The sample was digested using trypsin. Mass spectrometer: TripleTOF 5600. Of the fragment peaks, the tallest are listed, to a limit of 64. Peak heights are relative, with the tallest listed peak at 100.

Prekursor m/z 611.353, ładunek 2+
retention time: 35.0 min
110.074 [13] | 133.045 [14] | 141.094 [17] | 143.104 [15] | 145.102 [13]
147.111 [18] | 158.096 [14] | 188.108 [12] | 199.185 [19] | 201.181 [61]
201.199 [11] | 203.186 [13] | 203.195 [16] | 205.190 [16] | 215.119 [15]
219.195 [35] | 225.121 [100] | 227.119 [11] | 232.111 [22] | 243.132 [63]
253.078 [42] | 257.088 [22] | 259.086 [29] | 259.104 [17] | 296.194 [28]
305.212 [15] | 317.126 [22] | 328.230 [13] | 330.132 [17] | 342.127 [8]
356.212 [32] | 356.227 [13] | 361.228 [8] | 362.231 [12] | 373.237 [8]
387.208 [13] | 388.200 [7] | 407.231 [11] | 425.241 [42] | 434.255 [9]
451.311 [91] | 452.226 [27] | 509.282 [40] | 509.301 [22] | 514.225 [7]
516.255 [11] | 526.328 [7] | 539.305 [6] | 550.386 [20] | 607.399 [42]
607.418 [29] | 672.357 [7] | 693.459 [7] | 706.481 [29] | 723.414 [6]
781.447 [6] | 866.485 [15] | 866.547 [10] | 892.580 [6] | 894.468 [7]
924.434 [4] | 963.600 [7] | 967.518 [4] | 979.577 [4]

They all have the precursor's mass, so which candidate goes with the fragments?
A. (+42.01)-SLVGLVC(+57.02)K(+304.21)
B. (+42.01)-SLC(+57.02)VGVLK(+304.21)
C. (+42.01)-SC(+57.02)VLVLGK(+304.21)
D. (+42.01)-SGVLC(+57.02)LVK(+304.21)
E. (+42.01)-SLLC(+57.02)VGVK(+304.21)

E, that is, (+42.01)-SLLC(+57.02)VGVK(+304.21). Matched b and y fragment ions: 3 for A, 3 for B, 1 for C, 2 for D and 8 for E.

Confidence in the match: very high, 99%
Peak identities:
mz,ion
225.121,b2-H2O
243.132,b2
317.126,internal C(+57.02)VG
356.212,b3
425.241,y5-NH3++
451.311,y1
516.255,b4
550.386,y2
607.399,y3
706.481,y4
866.485,y5
979.577,y6